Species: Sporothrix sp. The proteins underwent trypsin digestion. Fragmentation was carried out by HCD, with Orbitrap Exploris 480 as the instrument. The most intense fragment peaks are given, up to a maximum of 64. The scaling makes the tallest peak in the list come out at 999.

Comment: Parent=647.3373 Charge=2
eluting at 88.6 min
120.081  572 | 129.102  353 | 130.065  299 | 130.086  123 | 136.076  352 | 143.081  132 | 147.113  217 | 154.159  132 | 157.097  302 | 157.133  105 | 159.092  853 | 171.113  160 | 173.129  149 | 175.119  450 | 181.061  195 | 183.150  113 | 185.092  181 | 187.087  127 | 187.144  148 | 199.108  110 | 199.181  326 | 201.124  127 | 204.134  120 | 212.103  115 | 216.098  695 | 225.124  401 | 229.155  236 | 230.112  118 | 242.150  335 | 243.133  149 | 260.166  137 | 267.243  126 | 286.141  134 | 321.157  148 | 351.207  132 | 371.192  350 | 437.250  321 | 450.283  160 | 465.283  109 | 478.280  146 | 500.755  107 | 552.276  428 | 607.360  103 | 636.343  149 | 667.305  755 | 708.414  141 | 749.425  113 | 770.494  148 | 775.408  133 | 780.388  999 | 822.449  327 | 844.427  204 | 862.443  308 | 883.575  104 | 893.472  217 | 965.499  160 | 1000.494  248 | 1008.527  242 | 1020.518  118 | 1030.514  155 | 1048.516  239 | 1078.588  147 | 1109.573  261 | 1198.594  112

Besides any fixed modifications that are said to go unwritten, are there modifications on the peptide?
Negative.

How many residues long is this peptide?
The peptide has 12 residues.

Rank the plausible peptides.
SQLDTLGDLFGK (0.99)

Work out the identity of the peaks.
216.098 -> b2, 120.081 -> imm(F), 129.102 -> y1-H2O, 147.113 -> y1, 965.499 -> y9, 636.343 -> y6, 1078.588 -> y10, 351.207 -> y3, 130.086 -> y1-NH3, 204.134 -> y2, 749.425 -> y7

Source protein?
Respiratory supercomplex factor 1, mitochondrial (RCF1, A0ABP0B755, Sporothrix eucalyptigena), residues 237 to 248.